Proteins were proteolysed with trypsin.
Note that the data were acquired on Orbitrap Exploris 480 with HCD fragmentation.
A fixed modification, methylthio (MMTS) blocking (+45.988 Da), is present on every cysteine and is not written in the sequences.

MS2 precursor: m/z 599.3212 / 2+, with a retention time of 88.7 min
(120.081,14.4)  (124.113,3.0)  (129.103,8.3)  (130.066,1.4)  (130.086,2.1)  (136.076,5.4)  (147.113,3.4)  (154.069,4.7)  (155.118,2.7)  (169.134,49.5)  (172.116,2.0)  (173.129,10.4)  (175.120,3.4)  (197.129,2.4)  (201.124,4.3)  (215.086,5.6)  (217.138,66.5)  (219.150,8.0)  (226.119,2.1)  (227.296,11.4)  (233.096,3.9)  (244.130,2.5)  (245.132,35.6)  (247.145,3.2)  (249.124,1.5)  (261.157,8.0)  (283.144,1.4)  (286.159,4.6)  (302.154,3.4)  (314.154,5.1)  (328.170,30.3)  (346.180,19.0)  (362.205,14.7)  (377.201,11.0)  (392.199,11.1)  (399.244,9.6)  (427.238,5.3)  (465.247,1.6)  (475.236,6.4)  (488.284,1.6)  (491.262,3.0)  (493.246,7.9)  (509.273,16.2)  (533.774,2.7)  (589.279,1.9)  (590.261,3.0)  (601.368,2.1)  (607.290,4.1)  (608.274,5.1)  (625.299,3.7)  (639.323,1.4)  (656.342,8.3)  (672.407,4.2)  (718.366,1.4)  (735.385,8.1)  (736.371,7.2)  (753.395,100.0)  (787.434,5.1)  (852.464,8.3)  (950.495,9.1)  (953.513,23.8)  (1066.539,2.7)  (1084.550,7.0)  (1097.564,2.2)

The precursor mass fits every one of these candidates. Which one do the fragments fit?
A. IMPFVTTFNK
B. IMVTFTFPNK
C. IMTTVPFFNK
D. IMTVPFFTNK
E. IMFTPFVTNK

Answer: D
Matches (b and y ions) = 6 for A, 7 for B, 7 for C, 12 for D and 8 for E.

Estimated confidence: 0.99
Peak assignments: 753.395 is y6, 217.138 is a2, 169.134 is int(VP-CO), 245.132 is b2, 328.170 is b3-H2O, 953.513 is y8, 346.180 is b3, 509.273 is y4, 362.205 is y3, 120.081 is imm. F, 392.199 is int(PFF), 377.201 is y6++, 173.129 is int(TV-CO), 129.103 is y1-H2O, 656.342 is y5, 852.464 is y7, 735.385 is y6-H2O, 261.157 is y2, 493.246 is int(PFFT), 736.371 is y6-NH3, 1084.550 is y9, 215.086 is int(MT-H2O), 427.238 is b4-H2O, 201.124 is int(TV), 607.290 is int(PFFTN), 233.096 is int(MT), 147.113 is y1, 491.262 is y4-H2O, 1066.539 is y9-H2O, 533.774 is y9-H2O++, 244.130 is y2-NH3, 197.129 is int(VP), 130.086 is y1-NH3, 249.124 is int(FT)